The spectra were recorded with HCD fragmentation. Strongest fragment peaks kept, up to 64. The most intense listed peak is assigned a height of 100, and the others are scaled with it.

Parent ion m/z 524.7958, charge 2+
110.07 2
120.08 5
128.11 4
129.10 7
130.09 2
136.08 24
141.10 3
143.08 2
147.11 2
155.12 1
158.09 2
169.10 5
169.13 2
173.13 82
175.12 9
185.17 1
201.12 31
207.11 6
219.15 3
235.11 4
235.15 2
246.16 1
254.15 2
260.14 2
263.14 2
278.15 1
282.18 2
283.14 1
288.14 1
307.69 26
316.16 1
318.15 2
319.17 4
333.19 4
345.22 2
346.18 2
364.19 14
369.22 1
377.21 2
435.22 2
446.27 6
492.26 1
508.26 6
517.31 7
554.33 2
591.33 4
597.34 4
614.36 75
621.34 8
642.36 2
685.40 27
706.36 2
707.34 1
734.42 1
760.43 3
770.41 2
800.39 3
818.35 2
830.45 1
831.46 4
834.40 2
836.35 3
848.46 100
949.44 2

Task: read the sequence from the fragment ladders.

Precursor m/z 524.7958 at 2+ works out to 1047.577 Da neutral mass.

y ladder, starting at 19.018 for water plus a proton, read from the C-terminus:
y1 175.12: +156.10 = R
y2 246.16: +71.04 = A
y3 333.19: +87.03 = S
y4 446.27: +113.08 = L/I
y5 517.31: +71.04 = A
y6 614.36: +97.05 = P
y7 685.40: +71.04 = A
y8 848.46: +163.06 = Y
MH+ exceeds the last y ion by 200.12, corresponding to a gap that may be L/I + S, or T + V (this step gives no order)

The b ions, taken from the N-terminus, build up from a proton (1.007):
b2 201.12: +200.11 = a gap that may be L/I + S, or T + V (this step gives no order)
b3 364.19: +163.07 = Y
b4 435.22: +71.03 = A

Sequence with mass gaps: (200.11 Da)YAPALSAR. Each L may be isoleucine.

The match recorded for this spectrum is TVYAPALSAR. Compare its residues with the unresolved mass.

- TV: calculated 200.116, observed 200.11
The peptide's calculated mass is 1047.571 Da.

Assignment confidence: firm, 99%
Marked peaks: Y immonium = 136.08, int. AP-CO = 141.10, y1-NH3 = 158.09, int. AP = 169.10, a2 = 173.13, y1 = 175.12, b2 = 201.12, int. YA-CO = 207.11, int. YA = 235.11, int. VY-CO = 235.15, y2 = 246.16, int. VY = 263.14, int. PAL = 282.18, y6^2 = 307.69, y3-NH3 = 316.16, y3 = 333.19, b3-H2O = 346.18, b3 = 364.19, int. PALS = 369.22, b4 = 435.22, y4 = 446.27, y5 = 517.31, y6-NH3 = 597.34, y6 = 614.36, y7 = 685.40, y8-H2O = 830.45, y8 = 848.46